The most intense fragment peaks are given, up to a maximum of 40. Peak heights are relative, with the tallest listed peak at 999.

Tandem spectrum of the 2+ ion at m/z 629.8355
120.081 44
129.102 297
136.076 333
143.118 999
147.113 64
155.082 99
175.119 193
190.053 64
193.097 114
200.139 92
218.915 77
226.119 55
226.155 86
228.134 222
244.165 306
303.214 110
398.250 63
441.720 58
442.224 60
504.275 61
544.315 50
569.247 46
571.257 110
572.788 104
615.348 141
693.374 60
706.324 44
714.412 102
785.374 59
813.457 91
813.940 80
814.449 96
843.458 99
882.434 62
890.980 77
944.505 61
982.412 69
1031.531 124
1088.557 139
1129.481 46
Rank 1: (cam)-LGSTEVASNVPK
Confidence: 85%
Alternative assignments: none in contention
Mods: carbamidomethylation on the N-terminus
Precursor error: -0.0 ppm
Explained intensity: 55%
Bonds covered: 9 of 11
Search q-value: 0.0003
Protein match: YTH domain-containing family protein 2 (YTHDF2, Q9Y5A9)
Explained peaks: 129.102 is y_1-H2O+; 143.118 is a_1+; 147.113 is y_1+; 200.139 is a_2+; 226.155 is y_2-H2O+; 228.134 is b_2+; 244.165 is y_2+; 544.315 is y_5+; 615.348 is y_6+; 714.412 is y_7+; 843.458 is y_8+; 944.505 is y_9+; 1031.531 is y_10+; 1088.557 is y_11+

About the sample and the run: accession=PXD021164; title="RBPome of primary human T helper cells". The biological material was derived from Homo sapiens. The study maps RNA-binding proteins (the RBPome) of primary T helper cells by UV crosslinking followed by oligo-dT RNA interactome capture and orthogonal organic phase separation. This human RNA interactome capture subset compares UV-crosslinked with non-crosslinked CD4+ T cell blasts cultured under TH0 conditions from separate donors, plus one induced regulatory T cell sample. Conditions of this sample: material: CD4+ T helper cells (TH0 culture); treatment: UV crosslinking; extract: oligo-dT RNA interactome capture eluate, RNase treated. Enzyme used for proteolysis: trypsin. Which instrument and fragmentation? Q Exactive HF and HCD.